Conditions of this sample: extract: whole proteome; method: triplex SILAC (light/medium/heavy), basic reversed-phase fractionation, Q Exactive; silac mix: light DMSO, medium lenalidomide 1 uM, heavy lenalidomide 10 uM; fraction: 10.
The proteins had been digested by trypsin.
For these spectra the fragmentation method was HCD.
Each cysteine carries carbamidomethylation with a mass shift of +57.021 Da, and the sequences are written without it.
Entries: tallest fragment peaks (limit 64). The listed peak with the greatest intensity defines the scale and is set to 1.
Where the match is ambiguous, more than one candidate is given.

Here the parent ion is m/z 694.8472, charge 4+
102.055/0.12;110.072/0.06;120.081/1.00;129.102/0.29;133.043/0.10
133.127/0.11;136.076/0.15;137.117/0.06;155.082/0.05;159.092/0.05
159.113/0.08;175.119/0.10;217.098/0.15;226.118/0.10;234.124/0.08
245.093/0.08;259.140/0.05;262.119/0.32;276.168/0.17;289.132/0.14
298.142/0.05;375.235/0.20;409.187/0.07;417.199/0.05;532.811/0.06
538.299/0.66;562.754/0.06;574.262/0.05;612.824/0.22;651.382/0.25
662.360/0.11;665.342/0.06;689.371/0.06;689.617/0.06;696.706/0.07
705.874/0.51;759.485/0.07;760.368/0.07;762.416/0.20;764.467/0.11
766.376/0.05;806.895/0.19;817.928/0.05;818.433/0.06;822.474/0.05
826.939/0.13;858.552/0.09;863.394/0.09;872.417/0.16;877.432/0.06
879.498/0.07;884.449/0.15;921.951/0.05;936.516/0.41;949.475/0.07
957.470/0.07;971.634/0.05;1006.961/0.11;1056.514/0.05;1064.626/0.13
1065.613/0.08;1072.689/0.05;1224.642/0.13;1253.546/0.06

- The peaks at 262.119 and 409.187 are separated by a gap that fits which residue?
  That is a gap of 147.068, so it matches phenylalanine (F) (residue mass 147.068).

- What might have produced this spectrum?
  1. FNFKQTNEDELSVCKGDIIYVTR, probability 0.99

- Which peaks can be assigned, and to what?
  immonium E = 102.055 | immonium F = 120.081 | immonium C(cam) = 133.043 | immonium Y = 136.076 | y(1) = 175.119 | a(2) = 234.124 | b(2)-NH3 = 245.093 | y(2)-NH3 = 259.140 | b(2) = 262.119 | y(2) = 276.168 | int. CK = 289.132 | y(3) = 375.235 | b(3) = 409.187 | y(9)^2 = 532.811 | y(4) = 538.299 | b(9)^2 = 562.754 | y(10)^2 = 612.824 | y(5) = 651.382 | y(11)^2 = 662.360 | b(5) = 665.342 | y(12)^2 = 705.874 | y(13)^2 = 762.416 | y(6) = 764.467 | y(14)-H2O^2 = 817.928 | y(14)-H2O^2 iso1 = 818.433 | y(14)^2 = 826.939 | y(7) = 879.498 | y(15)^2 = 884.449 | y(8) = 936.516 | b(17)^2 = 1006.961 | y(18)^2 = 1056.514 | y(10) = 1224.642 | b(10) = 1253.546

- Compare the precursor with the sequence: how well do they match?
  Referenced to the computed m/z of 694.8457, the error is +2.1 ppm.